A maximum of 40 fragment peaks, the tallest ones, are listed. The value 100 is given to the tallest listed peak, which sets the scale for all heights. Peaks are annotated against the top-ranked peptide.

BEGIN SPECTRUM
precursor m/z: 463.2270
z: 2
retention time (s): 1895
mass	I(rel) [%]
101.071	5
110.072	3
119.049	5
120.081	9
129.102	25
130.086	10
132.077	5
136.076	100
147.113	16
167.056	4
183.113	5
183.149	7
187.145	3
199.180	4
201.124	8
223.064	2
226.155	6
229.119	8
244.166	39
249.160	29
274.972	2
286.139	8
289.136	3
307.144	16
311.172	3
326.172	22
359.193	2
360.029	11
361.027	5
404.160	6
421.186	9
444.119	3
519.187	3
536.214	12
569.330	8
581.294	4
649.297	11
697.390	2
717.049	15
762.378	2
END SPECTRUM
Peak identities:
147.113,y1
307.144,y2
421.186,y3
536.214,y4
649.297,y5
762.378,y6
129.102,y1-H2O
130.086,y1-NH3
404.160,y3-NH3
519.187,y4-NH3
249.160,a2
201.124,int(ID-CO)
229.119,int(ID)
136.076,imm. Y
Sequences that fit:
* YLIDNC(+57.02)K 99%
PTMs: carbamidomethylation on C6 | Formula: C40H64N10O13S | Monoisotopic mass: 924.4375 Da | Mass error: +2.1 ppm | Intensity explained: 58% | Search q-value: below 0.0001 | From protein: Prolyl oligopeptidase family serine peptidase (FUT82_14215, A0A0B7GV30) | Position in protein: 108-114

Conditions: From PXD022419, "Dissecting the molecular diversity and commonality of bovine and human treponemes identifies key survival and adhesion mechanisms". Recorded for this sample: material: cell pellet. The digestion used trypsin. These spectra were measured on Q Exactive.